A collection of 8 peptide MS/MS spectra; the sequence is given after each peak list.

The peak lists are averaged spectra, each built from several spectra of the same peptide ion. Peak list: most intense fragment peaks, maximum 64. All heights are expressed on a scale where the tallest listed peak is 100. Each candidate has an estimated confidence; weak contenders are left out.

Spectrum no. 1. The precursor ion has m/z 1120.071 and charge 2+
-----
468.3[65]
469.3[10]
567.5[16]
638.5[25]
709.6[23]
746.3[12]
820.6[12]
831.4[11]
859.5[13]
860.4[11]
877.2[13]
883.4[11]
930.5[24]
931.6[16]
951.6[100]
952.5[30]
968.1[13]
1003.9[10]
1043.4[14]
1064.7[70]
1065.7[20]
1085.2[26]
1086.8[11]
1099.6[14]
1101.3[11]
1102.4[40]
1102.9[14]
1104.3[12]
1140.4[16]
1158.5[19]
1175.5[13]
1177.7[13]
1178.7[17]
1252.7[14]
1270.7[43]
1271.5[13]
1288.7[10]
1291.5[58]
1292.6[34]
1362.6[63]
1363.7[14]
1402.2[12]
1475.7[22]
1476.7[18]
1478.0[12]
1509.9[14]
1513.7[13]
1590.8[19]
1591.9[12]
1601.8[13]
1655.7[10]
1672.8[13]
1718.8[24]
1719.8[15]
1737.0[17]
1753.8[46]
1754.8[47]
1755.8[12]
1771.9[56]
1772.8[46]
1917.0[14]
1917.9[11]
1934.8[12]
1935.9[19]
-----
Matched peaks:
mz,ion
468.3,y4
567.5,y5
638.5,y6
709.6,y7
951.6,y9
1064.7,y10
1177.7,y11
1291.5,y12
1362.6,y13
1475.7,y14
1590.8,y15
831.4,y16(2+)
1718.8,y17
877.2,b10
1175.5,b13
1288.7,b14
1601.8,b17
1672.8,b18
1771.9,b19
1934.8,b20
746.3,b9-18
859.5,b10-18
930.5,b11-18
1158.5,b13-17
1270.7,b14-18
1513.7,b16-17
1655.7,b18-17
1753.8,b19-18
1917.0,b20-18
469.3,y4 isotope
931.6,b11-18 isotope
952.5,y9 isotope
1065.7,y10 isotope
1271.5,b14-18 isotope
1292.6,y12 isotope
1363.7,y13 isotope
1476.7,y14 isotope
1591.9,y15 isotope
1719.8,y17 isotope
1754.8,b19-18 isotope
1772.8,b19 isotope
Putative peptide: GTSGFAGADLANLINQAAVYASK (0.99)
Chemical formula: C98H155N27O33
Intensity explained: 76%
Cleavages seen: 14 of 22
Protein's organism: Schizosaccharomyces pombe

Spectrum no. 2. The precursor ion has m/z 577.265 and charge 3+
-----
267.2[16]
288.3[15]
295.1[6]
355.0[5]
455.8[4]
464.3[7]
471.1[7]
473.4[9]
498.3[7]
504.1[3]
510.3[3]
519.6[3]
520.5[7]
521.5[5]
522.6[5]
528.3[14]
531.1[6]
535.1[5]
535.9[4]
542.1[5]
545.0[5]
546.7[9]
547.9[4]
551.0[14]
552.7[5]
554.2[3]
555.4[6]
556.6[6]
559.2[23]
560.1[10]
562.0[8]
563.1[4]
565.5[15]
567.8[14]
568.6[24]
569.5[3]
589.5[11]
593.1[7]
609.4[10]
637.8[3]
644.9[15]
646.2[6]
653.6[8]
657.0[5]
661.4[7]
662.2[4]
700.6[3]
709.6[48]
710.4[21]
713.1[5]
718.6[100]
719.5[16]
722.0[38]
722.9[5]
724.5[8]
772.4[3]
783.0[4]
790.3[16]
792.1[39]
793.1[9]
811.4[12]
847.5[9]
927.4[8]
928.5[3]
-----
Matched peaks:
mz,ion
288.3,y2
661.4,y5
790.3,y6
927.4,y7
464.3,y7(2+)
589.5,y9(2+)
718.6,y11(2+)
792.1,y12(2+)
295.1,b2
722.0,b11(2+)
644.9,y10-18(2+)
709.6,y11-18(2+)
267.2,a2
528.3,y4-18 or y12(3+)
928.5,y7 isotope
Putative peptide: FFEEHLHEDEEIR (0.99)
Chemical formula: C77H108N20O26
Intensity explained: 48%
Cleavages seen: 7 of 12
Protein's organism: Schizosaccharomyces pombe

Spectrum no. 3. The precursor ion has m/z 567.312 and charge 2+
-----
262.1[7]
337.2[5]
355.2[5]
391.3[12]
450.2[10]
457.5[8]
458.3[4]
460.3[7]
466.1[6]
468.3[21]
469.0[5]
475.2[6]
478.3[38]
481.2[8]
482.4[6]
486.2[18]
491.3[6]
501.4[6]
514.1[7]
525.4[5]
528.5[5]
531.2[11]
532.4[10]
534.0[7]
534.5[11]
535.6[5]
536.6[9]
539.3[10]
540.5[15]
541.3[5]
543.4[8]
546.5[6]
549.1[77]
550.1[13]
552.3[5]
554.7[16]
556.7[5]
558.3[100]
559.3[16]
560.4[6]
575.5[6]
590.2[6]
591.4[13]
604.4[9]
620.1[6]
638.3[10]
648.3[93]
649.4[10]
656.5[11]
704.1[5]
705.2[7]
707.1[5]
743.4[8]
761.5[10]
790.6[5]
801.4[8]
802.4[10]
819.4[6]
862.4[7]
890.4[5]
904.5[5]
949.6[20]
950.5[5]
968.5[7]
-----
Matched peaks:
mz,ion
391.3,y3
478.3,y4
591.4,y5
648.3,y6
761.5,y7
949.6,y9
543.4,b6
656.5,b7
460.3,y4-18
355.2,b4-18
468.3,b5-18
525.4,b6-18
558.3,parent-18(2+)
649.4,y6 isotope
950.5,y9 isotope
Putative peptide: ALSTIGISESR (0.99)
Chemical formula: C47H84N14O18
Intensity explained: 45%
Cleavages seen: 6 of 10
Protein's organism: Schizosaccharomyces pombe

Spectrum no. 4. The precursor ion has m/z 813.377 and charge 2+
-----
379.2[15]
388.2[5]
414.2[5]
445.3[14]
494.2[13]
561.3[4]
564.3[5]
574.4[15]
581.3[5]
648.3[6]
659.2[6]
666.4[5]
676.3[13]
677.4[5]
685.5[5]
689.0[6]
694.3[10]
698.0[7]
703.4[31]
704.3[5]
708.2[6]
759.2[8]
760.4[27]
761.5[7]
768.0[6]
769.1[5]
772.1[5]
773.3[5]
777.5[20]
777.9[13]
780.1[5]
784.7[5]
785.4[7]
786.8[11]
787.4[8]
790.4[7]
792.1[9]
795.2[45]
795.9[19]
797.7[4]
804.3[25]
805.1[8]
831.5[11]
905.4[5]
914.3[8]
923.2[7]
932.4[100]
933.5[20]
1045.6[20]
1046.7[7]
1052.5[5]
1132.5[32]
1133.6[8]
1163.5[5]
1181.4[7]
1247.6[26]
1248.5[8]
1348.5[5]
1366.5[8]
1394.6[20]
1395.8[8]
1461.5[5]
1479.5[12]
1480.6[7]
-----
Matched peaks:
mz,ion
388.2,y4
445.3,y5
574.4,y6
703.4,y7
831.5,y8
932.4,y9
1045.6,y10
1132.5,y11
1247.6,y12
1394.6,y13
698.0,y13(2+)
379.2,b3
494.2,b4
581.3,b5
694.3,b6
795.2,b7
1052.5,b9
1181.4,b10
1366.5,b13
1479.5,b14
685.5,y7-18
676.3,b6-18
777.5,b7-18
905.4,b8-18
1163.5,b10-18
1348.5,b13-18
1461.5,b14-18
666.4,a6
804.3,parent-18(2+)
677.4,b6-18 isotope
704.3,y7 isotope
933.5,y9 isotope
1046.7,y10 isotope
1133.6,y11 isotope
1248.5,y12 isotope
1480.6,b14 isotope
Putative peptide: C(cam)AFDSITQEEGGALK (0.99)
Chemical formula: C68H108N18O26S
Intensity explained: 71%
Cleavages seen: 12 of 14
Protein's organism: Schizosaccharomyces pombe

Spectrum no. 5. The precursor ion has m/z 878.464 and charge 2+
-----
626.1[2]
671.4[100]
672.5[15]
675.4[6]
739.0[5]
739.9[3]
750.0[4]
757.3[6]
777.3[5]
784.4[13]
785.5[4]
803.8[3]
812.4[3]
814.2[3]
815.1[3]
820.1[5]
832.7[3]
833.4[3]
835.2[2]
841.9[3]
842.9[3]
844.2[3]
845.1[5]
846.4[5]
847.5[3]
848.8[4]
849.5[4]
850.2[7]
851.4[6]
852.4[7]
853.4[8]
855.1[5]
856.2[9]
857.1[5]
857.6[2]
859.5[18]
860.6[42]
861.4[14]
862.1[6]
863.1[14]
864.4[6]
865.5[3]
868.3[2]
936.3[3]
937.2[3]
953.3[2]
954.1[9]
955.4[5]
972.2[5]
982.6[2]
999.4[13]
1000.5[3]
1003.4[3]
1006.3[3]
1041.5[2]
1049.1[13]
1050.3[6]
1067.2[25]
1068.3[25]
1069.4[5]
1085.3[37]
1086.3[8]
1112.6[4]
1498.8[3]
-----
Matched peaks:
mz,ion
671.4,y5
784.4,y6
999.4,y8
1112.6,y9
1498.8,y12
757.3,b6
1085.3,b9
868.3,y7-17
626.1,b5-18
853.4,b7-18
955.4,b8-17
1068.3,b9-17
672.5,y5 isotope
785.5,y6 isotope
1000.5,y8 isotope
1069.4,b9-17 isotope
1086.3,b9 isotope
Putative peptide: EQLC(cam)LLNTLPWNVR (0.90)
Chemical formula: C78H126N22O22S
Intensity explained: 46%
Cleavages seen: 5 of 13
Protein's organism: Schizosaccharomyces pombe

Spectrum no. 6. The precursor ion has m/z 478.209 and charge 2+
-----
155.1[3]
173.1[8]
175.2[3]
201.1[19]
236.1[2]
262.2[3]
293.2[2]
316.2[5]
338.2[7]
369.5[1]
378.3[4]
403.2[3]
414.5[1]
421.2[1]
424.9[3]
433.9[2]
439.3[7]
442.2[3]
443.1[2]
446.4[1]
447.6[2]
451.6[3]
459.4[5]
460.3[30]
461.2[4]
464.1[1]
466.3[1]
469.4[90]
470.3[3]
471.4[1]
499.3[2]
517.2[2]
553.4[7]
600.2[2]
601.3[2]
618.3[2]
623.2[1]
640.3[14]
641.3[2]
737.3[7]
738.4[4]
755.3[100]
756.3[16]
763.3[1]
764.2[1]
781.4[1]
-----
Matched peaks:
mz,ion
175.2,y1
338.2,y2
439.3,y3
553.4,y4
640.3,y5
755.3,y6
378.3,y6(2+)
201.1,b2
316.2,b3
403.2,b4
517.2,b5
618.3,b6
781.4,b7
737.3,y6-18
600.2,b6-18
173.1,a2
469.4,parent-18(2+)
641.3,y5 isotope
756.3,y6 isotope
Putative peptide: AEDSNTYR (0.99)
Chemical formula: C38H58N12O17
Intensity explained: 78%
Cleavages seen: 6 of 7
Protein's organism: Schizosaccharomyces pombe

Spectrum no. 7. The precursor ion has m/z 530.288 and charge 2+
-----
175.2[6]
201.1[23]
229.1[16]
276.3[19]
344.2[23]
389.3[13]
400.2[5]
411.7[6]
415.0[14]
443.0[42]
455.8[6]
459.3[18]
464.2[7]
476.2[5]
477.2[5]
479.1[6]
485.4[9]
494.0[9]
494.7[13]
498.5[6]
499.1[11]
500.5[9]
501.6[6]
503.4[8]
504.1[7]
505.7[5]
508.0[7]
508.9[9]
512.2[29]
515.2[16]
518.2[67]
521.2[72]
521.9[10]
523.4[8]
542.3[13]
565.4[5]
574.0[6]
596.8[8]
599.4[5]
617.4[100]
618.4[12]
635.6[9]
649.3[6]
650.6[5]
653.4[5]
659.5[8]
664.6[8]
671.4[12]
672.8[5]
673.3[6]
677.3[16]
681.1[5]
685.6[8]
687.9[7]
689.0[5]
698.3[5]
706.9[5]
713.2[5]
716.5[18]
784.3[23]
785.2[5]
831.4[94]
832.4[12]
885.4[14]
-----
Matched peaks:
mz,ion
175.2,y1
276.3,y2
389.3,y3
518.2,y4
617.4,y5
716.5,y6
831.4,y7
229.1,b2
344.2,b3
443.0,b4
542.3,b5
671.4,b6
784.3,b7
885.4,b8
599.4,y5-18
653.4,b6-18
201.1,a2
521.2,parent-18(2+)
618.4,y5 isotope
785.2,b7 isotope
832.4,y7 isotope
Putative peptide: DIDVVELTR (0.99)
Chemical formula: C45H78N12O17
Intensity explained: 63%
Cleavages seen: 7 of 8
Protein's organism: Schizosaccharomyces pombe

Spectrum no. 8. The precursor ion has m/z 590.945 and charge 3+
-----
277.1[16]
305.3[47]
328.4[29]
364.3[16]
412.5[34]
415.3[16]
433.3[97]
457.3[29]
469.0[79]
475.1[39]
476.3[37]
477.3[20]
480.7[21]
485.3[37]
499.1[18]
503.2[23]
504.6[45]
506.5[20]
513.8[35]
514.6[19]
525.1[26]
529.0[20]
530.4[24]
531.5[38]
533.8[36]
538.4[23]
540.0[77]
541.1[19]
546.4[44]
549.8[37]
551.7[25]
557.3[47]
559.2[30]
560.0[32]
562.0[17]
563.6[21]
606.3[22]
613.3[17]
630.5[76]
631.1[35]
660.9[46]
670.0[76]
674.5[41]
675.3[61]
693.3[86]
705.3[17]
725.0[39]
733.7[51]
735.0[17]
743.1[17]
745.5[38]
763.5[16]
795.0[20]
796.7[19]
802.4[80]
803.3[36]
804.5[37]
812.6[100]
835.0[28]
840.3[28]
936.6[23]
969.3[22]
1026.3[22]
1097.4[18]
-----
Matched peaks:
mz,ion
305.3,y3
433.3,y4
546.4,y5
674.5,y6
745.5,y7
802.4,y8
540.0,y10(2+)
606.3,b5
693.3,b6
840.3,b7
485.3,b8(2+)
513.8,b9(2+)
1097.4,b10
613.3,b11(2+)
670.0,b12(2+)
415.3,y4-18
457.3,y9-18(2+)
675.3,b6-18
660.9,b12-18(2+)
725.0,b13-18(2+)
803.3,y8 isotope
Putative peptide: EESM(ox)LSFEGAQLQGTK (0.99)
Chemical formula: C74H119N19O29S
Intensity explained: 43%
Cleavages seen: 9 of 15
Protein's organism: Schizosaccharomyces pombe

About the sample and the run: Sample: Schizosaccharomyces pombe. Fragmentation type: CID. Fragments were measured at unit resolution, so match them within 0.5 m/z.